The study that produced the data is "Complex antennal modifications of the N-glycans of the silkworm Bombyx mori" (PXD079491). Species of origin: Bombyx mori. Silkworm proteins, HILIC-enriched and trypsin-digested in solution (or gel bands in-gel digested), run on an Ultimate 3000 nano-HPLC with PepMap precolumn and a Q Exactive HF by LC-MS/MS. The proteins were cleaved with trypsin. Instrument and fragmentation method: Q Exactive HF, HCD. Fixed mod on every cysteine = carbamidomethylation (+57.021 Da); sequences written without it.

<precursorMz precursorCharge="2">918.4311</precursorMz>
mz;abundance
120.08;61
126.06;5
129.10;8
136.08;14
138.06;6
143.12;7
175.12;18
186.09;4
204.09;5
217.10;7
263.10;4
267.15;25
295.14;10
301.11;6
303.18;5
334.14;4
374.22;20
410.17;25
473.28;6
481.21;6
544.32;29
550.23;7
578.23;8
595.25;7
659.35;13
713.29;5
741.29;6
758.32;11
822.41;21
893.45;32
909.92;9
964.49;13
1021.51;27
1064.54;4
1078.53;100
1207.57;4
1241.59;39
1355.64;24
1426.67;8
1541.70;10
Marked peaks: 1078.53 is y11, 120.08 is immonium F, 1241.59 is y12, 893.45 is y8, 544.32 is y5, 1021.51 is y10, 267.15 is a2, 410.17 is b3, 1355.64 is y13, 822.41 is y7, 374.22 is y3, 175.12 is y1, 136.08 is immonium Y, 964.49 is y9, 659.35 is y6, 758.32 is b6, 295.14 is b2, 1541.70 is y15, 909.92 is precursor-NH3++, 1426.67 is y14, 578.23 is b5-NH3, 595.25 is b5, 741.29 is b6-NH3, 481.21 is b4, 301.11 is int. DAN, 473.28 is y4, 303.18 is y2, 263.10 is int. FD, 334.14 is int. FDA, 186.09 is int. AN
Suggested sequence: FFDANYGGAAYDAVAQR
Probability: 0.99
Also possible: none found
Molecular formula: C83H114N22O26
Monoisotopic mass: 1834.8275 Da
Intensity explained: 91%
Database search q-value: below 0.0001
Protein: Microtubule-associated protein RP/EB family member 1 (693103, A0A8R2DNP2)
Position in protein: 114-130
Species: Bombyx mori
Observed mass: 1834.848 Da